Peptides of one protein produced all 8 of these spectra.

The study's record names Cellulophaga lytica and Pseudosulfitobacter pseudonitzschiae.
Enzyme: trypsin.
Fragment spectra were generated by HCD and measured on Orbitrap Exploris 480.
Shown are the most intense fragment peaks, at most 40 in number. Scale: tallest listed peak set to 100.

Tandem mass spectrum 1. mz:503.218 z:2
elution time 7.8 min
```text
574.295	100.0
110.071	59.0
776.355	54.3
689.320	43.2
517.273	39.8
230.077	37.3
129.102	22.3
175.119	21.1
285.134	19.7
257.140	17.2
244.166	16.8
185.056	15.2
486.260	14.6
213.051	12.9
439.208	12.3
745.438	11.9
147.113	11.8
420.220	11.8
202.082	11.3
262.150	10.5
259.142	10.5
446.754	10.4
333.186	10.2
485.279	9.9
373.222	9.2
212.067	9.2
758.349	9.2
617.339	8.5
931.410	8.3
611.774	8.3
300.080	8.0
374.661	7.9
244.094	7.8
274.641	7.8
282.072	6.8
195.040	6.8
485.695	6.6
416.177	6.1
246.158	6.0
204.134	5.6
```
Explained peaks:
175.119: y1 +R
262.150: y2 +S
333.186: y3 +A
420.220: y4 +S
517.273: y5 +P
259.142: y5^2+
574.295: y6 +G
689.320: y7 +D
776.355: y8 +S
230.077: b2 +DN
758.349: y8-H2O
212.067: b2-H2O
213.051: b2-NH3
300.080: b3-NH3
202.082: a2
Sequence: DNSDGPSASR
Est. probability: 99%

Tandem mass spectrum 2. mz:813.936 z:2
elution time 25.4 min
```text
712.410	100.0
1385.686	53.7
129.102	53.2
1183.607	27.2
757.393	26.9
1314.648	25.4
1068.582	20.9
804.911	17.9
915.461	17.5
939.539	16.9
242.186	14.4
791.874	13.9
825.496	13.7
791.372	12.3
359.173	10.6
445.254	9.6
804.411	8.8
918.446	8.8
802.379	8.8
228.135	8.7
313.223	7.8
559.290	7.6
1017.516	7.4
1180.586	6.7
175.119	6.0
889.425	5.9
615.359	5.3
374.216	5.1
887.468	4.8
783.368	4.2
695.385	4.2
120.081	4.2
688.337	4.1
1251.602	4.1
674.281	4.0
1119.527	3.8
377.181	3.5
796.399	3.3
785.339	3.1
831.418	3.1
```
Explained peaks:
175.119: y1 +R
374.216: y3 +AQ
445.254: y4 +A
615.359: y6 +GL
712.410: y7 +P
825.496: y8 +L
939.539: y9 +N
1068.582: y10 +E
1183.607: y11 +D
1314.648: y12 +M
1385.686: y13 +A
757.393: y14^2+ +K
242.186: b2 +IK
313.223: b3 +A
559.290: b5 +MD
688.337: b6 +E
802.379: b7 +N
915.461: b8 +L
695.385: y7-NH3
887.468: a8
228.135: NL internal
Sequence: IKAMDENLPGLAAQR
Est. probability: 99%

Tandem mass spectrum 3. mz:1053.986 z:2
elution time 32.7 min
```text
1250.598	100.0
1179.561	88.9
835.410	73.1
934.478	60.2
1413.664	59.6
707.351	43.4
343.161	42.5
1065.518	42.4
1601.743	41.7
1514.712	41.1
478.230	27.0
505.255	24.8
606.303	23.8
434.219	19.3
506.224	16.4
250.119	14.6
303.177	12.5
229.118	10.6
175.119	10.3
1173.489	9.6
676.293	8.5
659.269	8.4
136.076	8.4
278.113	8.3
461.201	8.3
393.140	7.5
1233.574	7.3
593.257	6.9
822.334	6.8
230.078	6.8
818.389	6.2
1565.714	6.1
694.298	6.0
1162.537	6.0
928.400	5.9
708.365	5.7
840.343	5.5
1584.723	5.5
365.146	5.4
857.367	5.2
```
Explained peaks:
175.119: y1 +R
303.177: y2 +Q
434.219: y3 +M
505.255: y4 +A
606.303: y5 +T
707.351: y6 +T
835.410: y7 +Q
934.478: y8 +V
1065.518: y9 +M
1179.561: y10 +N
1250.598: y11 +A
1413.664: y12 +Y
1514.712: y13 +T
1601.743: y14 +S
229.118: b2 +LD
343.161: b3 +N
506.224: b4 +Y
593.257: b5 +S
694.298: b6 +T
857.367: b7 +Y
928.400: b8 +A
1173.489: b10 +NM
818.389: y7-NH3
1162.537: y10-NH3
1233.574: y11-NH3
676.293: b6-H2O
840.343: b7-NH3
478.230: a4
230.078: DN internal
250.119: NY-CO internal
278.113: NY internal
365.146: NYS internal
393.140: DNY internal
136.076: Y immonium
Sequence: LDNYSTYANMVQTTAMQR
Est. probability: 99%

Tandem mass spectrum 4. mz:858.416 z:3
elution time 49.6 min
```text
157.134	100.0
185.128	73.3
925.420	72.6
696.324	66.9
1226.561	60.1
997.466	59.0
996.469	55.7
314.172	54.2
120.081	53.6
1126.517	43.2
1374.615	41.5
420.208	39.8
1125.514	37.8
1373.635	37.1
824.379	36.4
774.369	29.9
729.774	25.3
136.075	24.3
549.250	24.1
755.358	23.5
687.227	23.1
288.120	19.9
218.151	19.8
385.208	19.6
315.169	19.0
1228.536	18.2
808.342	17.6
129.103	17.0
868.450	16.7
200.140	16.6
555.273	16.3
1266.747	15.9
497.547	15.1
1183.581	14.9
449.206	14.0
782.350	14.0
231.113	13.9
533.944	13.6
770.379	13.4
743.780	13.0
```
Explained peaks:
218.151: y2 +AK
420.208: y4 +SD
549.250: y5 +E
696.324: y6 +F
824.379: y7 +Q
925.420: y8 +T
996.469: y9 +A
1125.514: y10 +E
1226.561: y11 +T
1373.635: y12 +F
185.128: b2 +AI
314.172: b3 +E
385.208: b4 +A
129.103: y1-H2O
200.140: y2-H2O
315.169: y3-H2O
755.358: b8-H2O
868.450: b9-H2O
1183.581: b12-NH3
157.134: a2
288.120: EAS internal
449.206: FTEA internal
120.081: F immonium
997.466: y9 isotope
1126.517: y10 isotope
Sequence: AIEASEATINSLFTEATQFESDAK
Est. probability: 99%

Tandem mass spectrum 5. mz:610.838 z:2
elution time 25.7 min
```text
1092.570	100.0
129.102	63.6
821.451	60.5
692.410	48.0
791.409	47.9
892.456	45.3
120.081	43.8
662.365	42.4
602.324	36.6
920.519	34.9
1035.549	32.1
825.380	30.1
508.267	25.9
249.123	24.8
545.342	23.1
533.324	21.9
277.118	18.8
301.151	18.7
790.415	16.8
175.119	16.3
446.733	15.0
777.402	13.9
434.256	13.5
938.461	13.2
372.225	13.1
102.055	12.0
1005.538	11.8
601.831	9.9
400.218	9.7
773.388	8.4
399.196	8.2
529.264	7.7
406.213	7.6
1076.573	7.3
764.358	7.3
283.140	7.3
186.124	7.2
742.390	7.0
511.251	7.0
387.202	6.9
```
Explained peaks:
175.119: y1 +R
545.342: y5
692.410: y6 +F
821.451: y7 +E
920.519: y8 +V
1035.549: y9 +D
1092.570: y10 +G
186.124: b2 +KG
301.151: b3 +D
400.218: b4 +V
529.264: b5 +E
283.140: b3-H2O
511.251: b5-H2O
372.225: a4
601.831: prec-H2O^2+
602.324: prec-NH3^2+
102.055: E immonium
120.081: F immonium
Sequence: KGDVEFSVLAR
Est. probability: 99%
Likely interfering peptide: FEAKDYALTEEVMRK, 3+, precursor 610.64. Ions: b2 277.118, y3 434.256, y4 533.324, y5 662.365, y6 791.409, b7 825.380, y7 892.456, b8 938.461, y8 1005.538, y9 1076.573

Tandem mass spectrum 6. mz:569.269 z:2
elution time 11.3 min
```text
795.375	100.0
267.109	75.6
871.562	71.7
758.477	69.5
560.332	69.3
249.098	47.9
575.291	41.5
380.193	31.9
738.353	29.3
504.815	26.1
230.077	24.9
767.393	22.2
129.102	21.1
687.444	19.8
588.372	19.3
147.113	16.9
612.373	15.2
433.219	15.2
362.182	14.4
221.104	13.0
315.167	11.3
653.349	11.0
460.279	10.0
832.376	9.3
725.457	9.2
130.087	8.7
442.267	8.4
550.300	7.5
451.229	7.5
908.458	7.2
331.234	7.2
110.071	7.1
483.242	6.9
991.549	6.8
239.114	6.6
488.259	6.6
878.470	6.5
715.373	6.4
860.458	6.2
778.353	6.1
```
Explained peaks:
488.259: y4
575.291: y5 +S
738.353: y6 +Y
795.375: y7 +G
908.458: y8 +L
230.077: b3 +GGD
778.353: y7-NH3
Sequence: GGDLGYSQQGR
Est. probability: 99%
Likely interfering peptide: EHIAVKEALK, 2+, precursor 569.34. Ions: y1 147.113, b2 267.109, y3 331.234, b3 380.193, b4 451.229, y4 460.279, b5 550.300, y5 588.372, y6 687.444, y7 758.477, y8 871.562, b8 878.470

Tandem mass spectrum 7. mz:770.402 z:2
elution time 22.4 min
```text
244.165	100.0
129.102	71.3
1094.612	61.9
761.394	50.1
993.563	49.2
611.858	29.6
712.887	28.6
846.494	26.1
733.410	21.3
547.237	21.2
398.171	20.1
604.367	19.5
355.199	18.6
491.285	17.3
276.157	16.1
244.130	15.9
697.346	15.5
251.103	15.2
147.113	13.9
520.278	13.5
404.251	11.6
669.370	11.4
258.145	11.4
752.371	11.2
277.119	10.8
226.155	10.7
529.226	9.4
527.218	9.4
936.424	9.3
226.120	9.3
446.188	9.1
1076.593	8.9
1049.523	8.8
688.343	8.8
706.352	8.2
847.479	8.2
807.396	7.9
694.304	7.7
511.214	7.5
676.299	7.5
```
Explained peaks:
147.113: y1 +K
276.157: y2 +E
404.251: y3 +K
491.285: y4 +S
604.367: y5 +L
733.410: y6 +E
846.494: y7 +L
993.563: y8 +F
1094.612: y9 +T
611.858: y10^2+ +K
669.370: y11^2+ +D
712.887: y12^2+ +S
446.188: b4
547.237: b5 +T
694.304: b6 +F
807.396: b7 +L
936.424: b8 +E
1049.523: b9 +L
697.346: b12^2+ +SKE
129.102: y1-H2O
258.145: y2-H2O
1076.593: y9-H2O
529.226: b5-H2O
676.299: b6-H2O
688.343: b12-H2O^2+
761.394: prec-H2O^2+
244.130: DK internal
Sequence: DSDKTFLELSKEK
Est. probability: 99%

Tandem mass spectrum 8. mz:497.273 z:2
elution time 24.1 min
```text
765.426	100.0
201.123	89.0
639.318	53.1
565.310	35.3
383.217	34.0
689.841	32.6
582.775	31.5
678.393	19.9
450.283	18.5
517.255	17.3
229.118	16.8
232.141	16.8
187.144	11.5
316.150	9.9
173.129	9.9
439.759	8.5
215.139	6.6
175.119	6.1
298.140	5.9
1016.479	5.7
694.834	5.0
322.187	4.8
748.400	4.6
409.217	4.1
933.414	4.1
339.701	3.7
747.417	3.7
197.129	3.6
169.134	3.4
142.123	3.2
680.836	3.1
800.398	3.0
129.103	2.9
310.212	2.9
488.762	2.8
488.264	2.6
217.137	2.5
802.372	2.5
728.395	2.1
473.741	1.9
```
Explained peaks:
175.119: y1 +R
322.187: y2 +F
450.283: y3 +K
565.310: y4 +D
678.393: y5 +I
339.701: y5^2+
765.426: y6 +S
383.217: y6^2+
439.759: y7^2+ +I
229.118: b2 +DI
316.150: b3 +S
747.417: y6-H2O
748.400: y6-NH3
298.140: b3-H2O
201.123: a2
488.264: prec-H2O^2+
488.762: prec-NH3^2+
Sequence: DISIDKFR
Est. probability: 99%

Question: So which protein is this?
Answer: Periplasmic chaperone PpiD (Celly_0796, F0RCF1, Cellulophaga lytica).

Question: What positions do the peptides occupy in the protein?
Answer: DISIDKFR (52-59), KGDVEFSVLAR (384-394), DNSDGPSASR (395-404), GGDLGYSQQGR (405-415), AIEASEATINSLFTEATQFESDAK (461-484), DSDKTFLELSKEK (485-497), IKAMDENLPGLAAQR (507-521), LDNYSTYANMVQTTAMQR (660-677).

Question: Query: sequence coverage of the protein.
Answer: Sequence coverage is 16% (110 of 700 residues).